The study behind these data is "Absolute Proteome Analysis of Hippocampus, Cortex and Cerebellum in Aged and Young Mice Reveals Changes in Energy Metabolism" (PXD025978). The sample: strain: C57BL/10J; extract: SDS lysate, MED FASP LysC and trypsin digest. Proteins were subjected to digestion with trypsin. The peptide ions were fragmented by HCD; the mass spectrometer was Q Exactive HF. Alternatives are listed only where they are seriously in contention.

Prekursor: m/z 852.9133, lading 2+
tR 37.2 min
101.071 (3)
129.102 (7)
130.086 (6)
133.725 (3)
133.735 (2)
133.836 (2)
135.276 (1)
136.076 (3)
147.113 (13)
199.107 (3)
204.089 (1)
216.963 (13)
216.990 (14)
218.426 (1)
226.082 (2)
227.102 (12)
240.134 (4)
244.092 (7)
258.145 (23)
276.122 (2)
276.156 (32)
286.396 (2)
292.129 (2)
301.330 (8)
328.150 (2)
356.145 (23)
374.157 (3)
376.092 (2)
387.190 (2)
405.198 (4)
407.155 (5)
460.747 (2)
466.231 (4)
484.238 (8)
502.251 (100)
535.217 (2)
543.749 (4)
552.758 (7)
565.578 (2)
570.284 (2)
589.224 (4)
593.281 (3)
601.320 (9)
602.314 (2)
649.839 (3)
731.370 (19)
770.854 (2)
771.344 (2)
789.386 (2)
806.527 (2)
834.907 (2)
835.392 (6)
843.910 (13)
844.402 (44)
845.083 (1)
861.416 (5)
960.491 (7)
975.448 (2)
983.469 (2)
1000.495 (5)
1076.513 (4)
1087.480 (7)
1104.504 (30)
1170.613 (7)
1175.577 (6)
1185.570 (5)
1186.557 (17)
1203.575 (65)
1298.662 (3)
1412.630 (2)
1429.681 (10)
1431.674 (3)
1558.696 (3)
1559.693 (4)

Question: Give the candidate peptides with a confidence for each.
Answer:
1) QDYQAVRNEVPEEK (0.99)

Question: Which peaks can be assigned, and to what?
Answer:
101.071 → a1
129.102 → y1-H2O
130.086 → y1-NH3
136.076 → imm(Y)
147.113 → y1
199.107 → int. PE-CO
226.082 → b2-H2O
227.102 → int. PE
244.092 → b2
258.145 → y2-H2O
276.156 → y2
292.129 → int. YQ
356.145 → int. PEE
387.190 → y3-H2O
405.198 → y3
407.155 → b3
484.238 → y4-H2O
502.251 → y4
535.217 → b4
543.749 → b9-H2O 2+
552.758 → b9 2+
589.224 → b5-NH3
593.281 → b10-H2O 2+
601.320 → y5
649.839 → y11 2+
731.370 → y12 2+
770.854 → b13-H2O 2+
771.344 → b13-NH3 2+
843.910 → p-H2O 2+
844.402 → y7
861.416 → b7
983.469 → y8-NH3
1000.495 → y8
1076.513 → a9
1087.480 → b9-NH3
1104.504 → b9
1170.613 → y10
1175.577 → a10
1185.570 → b10-H2O
1186.557 → b10-NH3
1203.575 → b10
1298.662 → y11
1412.630 → b12-NH3
1429.681 → b12
1558.696 → b13
1559.693 → b13 isotope

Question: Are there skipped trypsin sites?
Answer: The sequence shows 1: after R7.

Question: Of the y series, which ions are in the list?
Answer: y1, y2, y3, y4, y5, y7, y8, y10, y11 and y12.

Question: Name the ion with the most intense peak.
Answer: The signal at m/z 502.251 corresponds to y4, namely the last 4 residues (PEEK), charge 1+.